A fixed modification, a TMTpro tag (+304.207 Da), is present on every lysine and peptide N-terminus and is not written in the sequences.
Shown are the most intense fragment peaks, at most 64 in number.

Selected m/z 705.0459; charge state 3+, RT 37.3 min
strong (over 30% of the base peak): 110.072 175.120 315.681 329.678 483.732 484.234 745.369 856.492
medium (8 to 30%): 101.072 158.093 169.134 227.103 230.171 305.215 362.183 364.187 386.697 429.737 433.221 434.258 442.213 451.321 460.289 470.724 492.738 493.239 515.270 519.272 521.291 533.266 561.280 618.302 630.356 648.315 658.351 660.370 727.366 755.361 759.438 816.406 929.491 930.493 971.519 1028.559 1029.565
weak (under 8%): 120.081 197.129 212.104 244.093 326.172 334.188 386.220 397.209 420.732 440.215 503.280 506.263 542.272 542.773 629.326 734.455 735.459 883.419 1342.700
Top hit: ESHLSNGLDPVAETAIR
Assignment confidence: 0.99
PTMs: only the fixed ones; Monoisotopic mass: 2112.1136 Da; Error: +1.1 ppm; Bond coverage: 12 of 16; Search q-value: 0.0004; Stretches of unproven order: N6-G7, A12-E13, T14-I16
Annotation:
110.072: imm. H
158.093: y1-17
169.134: int(PV-28)
175.120: y1
197.129: int(PV)
305.215: whole tag
326.172: int(LDP)
329.678: b3^2
386.220: b4^2
397.209: int(PVAE)
420.732: b5-18^2
429.737: b5^2
434.258: b1
460.289: y4
503.280: b2-18
506.263: b7-18^2
515.270: b7^2
521.291: b2
629.326: b9^2
630.356: a3
658.351: b3
660.370: y6
759.438: y7
856.492: y8
971.519: y9
1342.700: y13

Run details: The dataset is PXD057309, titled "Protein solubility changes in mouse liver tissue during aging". This one is from Mus musculus. Conditions of this sample: run type: fraction series; material: liver; fraction: 22. Digestion enzyme: trypsin. Instrument: Orbitrap Exploris 480 (fragmentation by HCD).